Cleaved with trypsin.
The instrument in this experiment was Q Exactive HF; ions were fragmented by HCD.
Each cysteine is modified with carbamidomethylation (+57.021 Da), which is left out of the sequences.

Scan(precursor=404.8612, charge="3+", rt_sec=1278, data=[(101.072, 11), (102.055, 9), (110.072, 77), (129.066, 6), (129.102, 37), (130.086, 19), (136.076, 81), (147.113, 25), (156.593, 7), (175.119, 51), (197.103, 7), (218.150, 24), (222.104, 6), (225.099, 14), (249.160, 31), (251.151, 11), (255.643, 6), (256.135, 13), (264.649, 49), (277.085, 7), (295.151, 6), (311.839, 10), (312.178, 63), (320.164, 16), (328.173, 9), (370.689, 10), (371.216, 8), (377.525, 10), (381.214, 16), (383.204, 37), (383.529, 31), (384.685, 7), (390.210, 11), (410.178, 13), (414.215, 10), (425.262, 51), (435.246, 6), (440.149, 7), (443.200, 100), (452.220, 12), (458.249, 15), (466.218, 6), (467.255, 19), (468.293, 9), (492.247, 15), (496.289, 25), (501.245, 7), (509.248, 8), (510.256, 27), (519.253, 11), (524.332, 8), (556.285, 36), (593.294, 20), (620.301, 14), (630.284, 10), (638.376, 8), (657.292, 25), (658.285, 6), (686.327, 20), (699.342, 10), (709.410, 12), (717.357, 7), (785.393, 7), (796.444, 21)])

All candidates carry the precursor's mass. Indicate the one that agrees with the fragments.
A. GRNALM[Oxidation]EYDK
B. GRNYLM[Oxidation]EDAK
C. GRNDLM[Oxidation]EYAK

GRNDLM[Oxidation]EYAK, candidate C. The matched b and y ions number 3 for A, 4 for B and 9 for C.

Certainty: very strong, 99%
Fragment matches: 147.11 (y1+), 218.15 (y2+), 381.21 (y3+), 510.26 (y4+), 657.29 (y5+), 328.17 (b3+), 443.20 (b4+), 222.10 (b4++), 556.29 (b5+), 129.10 (y1-H2O+), 130.09 (y1-NH3+), 492.25 (y4-H2O+), 593.29 (y5-CH4SO+), 197.10 (b2-NH3+), 383.53 (parent-CH4SO+++), 440.15 (internal-M[Oxidation]EY), 102.06 (imm(E)), 136.08 (imm(Y))
Likely interfering peptide: YIHSANVLHR/3 at m/z 403.89, with 175.12 (y1+), 312.18 (y2+), 414.22 (b3+), 425.26 (y3+), 501.25 (b4+), 524.33 (y4+), 638.38 (y5+), 686.33 (b6+), 709.41 (y6+), 785.39 (b7+), 796.44 (y7+)